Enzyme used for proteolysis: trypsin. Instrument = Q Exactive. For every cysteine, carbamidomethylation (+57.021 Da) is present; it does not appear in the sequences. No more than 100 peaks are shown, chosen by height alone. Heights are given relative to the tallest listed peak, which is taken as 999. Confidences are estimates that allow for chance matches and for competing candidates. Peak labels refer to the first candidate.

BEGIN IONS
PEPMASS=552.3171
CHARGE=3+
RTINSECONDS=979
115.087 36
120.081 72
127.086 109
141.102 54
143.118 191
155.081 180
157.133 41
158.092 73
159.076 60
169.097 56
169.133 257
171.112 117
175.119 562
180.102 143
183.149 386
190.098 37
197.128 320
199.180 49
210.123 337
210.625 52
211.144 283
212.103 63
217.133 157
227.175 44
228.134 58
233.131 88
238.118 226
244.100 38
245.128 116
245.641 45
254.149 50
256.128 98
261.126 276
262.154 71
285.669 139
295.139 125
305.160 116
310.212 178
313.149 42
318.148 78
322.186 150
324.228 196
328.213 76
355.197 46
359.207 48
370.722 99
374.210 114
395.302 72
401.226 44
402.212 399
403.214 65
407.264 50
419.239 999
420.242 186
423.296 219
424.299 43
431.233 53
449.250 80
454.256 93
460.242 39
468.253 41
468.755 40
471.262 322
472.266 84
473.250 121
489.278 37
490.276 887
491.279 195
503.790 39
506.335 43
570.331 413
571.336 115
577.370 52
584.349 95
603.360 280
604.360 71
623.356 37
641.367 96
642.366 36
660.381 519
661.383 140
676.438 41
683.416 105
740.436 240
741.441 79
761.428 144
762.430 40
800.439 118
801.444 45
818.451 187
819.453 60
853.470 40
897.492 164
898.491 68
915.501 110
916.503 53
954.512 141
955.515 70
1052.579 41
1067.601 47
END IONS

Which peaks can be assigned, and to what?
imm(F) = 120.081; internal GP-CO = 127.086; internal AP-CO = 141.102; internal IG-CO = 143.118; internal GP = 155.081; y(1)-NH3 = 158.092; internal GT = 159.076; internal AP = 169.097; a(2) = 169.133; internal IG = 171.112; y(1) = 175.119; internal PI-CO = 183.149; b(2) = 197.128; internal II-CO = 199.180; y(3) 2+ = 210.123; y(3) 2+ M+1 = 210.625; internal PI = 211.144; internal GPG = 212.103; internal PF-CO = 217.133; internal II = 227.175; internal IM(+15.99)-CO = 233.131; internal PGT-H2O = 238.118; internal PF = 245.128; y(4) 2+ = 245.641; internal PGT = 256.128; internal IM(+15.99) = 261.126; y(2)-NH3 = 305.160; b(3) = 310.212; internal GPGT = 313.149; internal M(+15.99)IG = 318.148; y(2) = 322.186; internal PII = 324.228; internal IIM(+15.99) = 374.210; a(4) = 395.302; y(3)-H2O = 401.226; y(3)-NH3 = 402.212; y(3)-NH3 M+1 = 403.214; y(3) = 419.239; y(3) M+1 = 420.242; b(4) = 423.296; b(4) M+1 = 424.299; internal IM(+15.99)IG = 431.233; y(9)-H2O 2+ = 449.250; internal PIIM(+15.99) = 471.262; y(4)-H2O = 472.266; y(4)-NH3 = 473.250; y(4) = 490.276; y(4) M+1 = 491.279; b(5)-CH4SO = 506.335; b(5) = 570.331; b(5) M+1 = 571.336; internal PIIM(+15.99)I = 584.349; y(5) = 603.360; y(5) M+1 = 604.360; internal PIIM(+15.99)IG = 641.367; internal PIIM(+15.99)IG M+1 = 642.366; y(6) = 660.381; y(6) M+1 = 661.383; b(7)-CH4SO = 676.438; b(6) = 683.416; b(7) = 740.436; b(7) M+1 = 741.441; y(7) = 761.428; y(7) M+1 = 762.430; y(8)-H2O = 800.439; y(8)-H2O M+1 = 801.444; y(8) = 818.451; y(8) M+1 = 819.453; y(9)-H2O = 897.492; y(9)-H2O M+1 = 898.491; y(9) = 915.501; y(9) M+1 = 916.503; y(10)-H2O = 954.512; y(10)-H2O M+1 = 955.515; b(11) = 1052.579; y(11)-H2O = 1067.601

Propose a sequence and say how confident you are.
VPIIM(+15.99)IGPGTGLAPFR (secure, 99%)

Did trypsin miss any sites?
No, none.